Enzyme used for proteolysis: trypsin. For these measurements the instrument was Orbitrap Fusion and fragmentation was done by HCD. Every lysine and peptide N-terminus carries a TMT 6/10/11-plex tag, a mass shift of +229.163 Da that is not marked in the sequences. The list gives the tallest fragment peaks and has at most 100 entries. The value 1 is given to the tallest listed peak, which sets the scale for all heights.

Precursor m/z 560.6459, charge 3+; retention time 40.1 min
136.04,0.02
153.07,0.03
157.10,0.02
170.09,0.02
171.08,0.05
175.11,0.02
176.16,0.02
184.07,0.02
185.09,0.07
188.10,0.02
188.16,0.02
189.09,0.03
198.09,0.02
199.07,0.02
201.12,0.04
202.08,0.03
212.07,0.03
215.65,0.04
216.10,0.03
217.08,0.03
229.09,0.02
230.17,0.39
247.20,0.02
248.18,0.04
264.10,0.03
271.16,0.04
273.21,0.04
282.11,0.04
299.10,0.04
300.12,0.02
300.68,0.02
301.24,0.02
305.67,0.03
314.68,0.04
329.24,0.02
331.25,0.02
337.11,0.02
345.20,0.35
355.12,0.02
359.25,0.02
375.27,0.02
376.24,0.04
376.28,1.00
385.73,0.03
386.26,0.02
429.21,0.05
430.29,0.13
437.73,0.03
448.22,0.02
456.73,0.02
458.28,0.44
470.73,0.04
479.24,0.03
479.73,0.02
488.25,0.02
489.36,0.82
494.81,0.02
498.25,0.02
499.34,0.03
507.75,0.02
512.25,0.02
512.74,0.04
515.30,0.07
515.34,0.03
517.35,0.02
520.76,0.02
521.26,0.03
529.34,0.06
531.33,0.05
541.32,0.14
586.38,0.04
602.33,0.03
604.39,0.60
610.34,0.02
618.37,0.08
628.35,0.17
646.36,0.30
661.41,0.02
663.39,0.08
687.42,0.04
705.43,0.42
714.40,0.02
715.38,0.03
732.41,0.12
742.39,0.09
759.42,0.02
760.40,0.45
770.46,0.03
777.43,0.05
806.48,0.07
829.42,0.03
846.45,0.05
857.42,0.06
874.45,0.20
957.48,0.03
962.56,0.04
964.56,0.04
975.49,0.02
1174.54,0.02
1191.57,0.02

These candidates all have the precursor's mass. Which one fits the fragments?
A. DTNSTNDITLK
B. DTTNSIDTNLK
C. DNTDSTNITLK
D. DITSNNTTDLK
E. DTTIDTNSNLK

It's D: DITSNNTTDLK.

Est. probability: 99%
Peaks accounted for: 376.28 (y1), 489.36 (y2), 604.39 (y3), 760.40 (b5), 458.28 (b2), 705.43 (y4), 230.17 (whole tag), 345.20 (b1), 646.36 (b4), 874.45 (b6), 628.35 (b4-H2O), 541.32 (b3-H2O), 430.29 (a2), 732.41 (a5), 742.39 (b5-H2O), 618.37 (a4), 806.48 (y5), 857.42 (b6-NH3), 846.45 (a6), 531.33 (a3), 171.08 (int. TS-H2O), 586.38 (y3-H2O), 687.42 (y4-H2O), 216.10 (int. NT), 202.08 (int. SN), 217.08 (int. TD), 189.09 (int. TS), 957.48 (b7-H2O), 198.09 (int. NT-H2O), 359.25 (y1-NH3), 1191.57 (b9), 229.09 (int. NN), 199.07 (int. TD-H2O), 188.10 (int. NT-CO), 975.49 (b7), 1174.54 (b9-NH3), 184.07 (int. SN-H2O)